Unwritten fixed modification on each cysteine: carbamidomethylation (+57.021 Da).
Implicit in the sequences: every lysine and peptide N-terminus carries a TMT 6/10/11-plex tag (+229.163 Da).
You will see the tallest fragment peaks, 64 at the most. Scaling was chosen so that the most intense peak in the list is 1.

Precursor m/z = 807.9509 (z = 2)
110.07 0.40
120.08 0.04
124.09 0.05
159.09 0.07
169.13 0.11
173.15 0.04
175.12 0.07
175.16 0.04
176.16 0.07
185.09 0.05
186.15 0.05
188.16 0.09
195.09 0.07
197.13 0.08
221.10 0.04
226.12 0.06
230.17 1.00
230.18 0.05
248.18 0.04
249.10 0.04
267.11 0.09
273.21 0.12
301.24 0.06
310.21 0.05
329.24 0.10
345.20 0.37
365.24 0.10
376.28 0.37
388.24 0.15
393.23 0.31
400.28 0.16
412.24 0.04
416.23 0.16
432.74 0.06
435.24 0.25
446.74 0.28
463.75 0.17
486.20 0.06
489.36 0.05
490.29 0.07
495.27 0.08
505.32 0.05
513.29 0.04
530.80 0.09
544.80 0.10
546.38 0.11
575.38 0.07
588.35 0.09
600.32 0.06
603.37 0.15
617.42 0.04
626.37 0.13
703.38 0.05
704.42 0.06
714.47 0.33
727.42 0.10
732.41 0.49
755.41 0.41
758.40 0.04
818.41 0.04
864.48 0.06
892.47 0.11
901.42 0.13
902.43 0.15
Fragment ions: y1 376.28 | y2 489.36 | y3 546.38 | y4 617.42 | y5 714.47 | b1 345.20 | b2 416.23 | b3 513.29 | b4 600.32 | b6 901.42 | a2 388.24 | internal PAG 226.12 | internal PSWD 486.20 | W immonium 159.09 | tag ion 230.17 | b6 M+1 902.43
Rank 1: DAPSWDPAGLK
Match probability: 0.99
Mods: only the fixed ones | Molecular formula: C68[13C]8H117N15[15N]2O21 | Calculated mass: 1613.8819 Da | Matched intensity: 37% | Backbone bonds with an ion: 9 of 10 | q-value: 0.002 | Observed mass: 1613.887 Da | Order taken from the database: W5-D6

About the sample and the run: The sample derives from Sus scrofa domesticus. Lung proteins extracted by boiling in SDS/NP-40 lysis buffer, BCA and in-gel quantitation, TMT 11-plex labelling, peptide fractionation, Orbitrap LC-MS with MS2, SPS-MS3 or RTS-MS3 acquisition. The sample: material: lung tissue; tmt mix: control and hydrogen sulfide inhalation lung samples; fraction: fraction 4. Digestion enzyme: trypsin. Data were collected with HCD fragmentation on Orbitrap Fusion Lumos.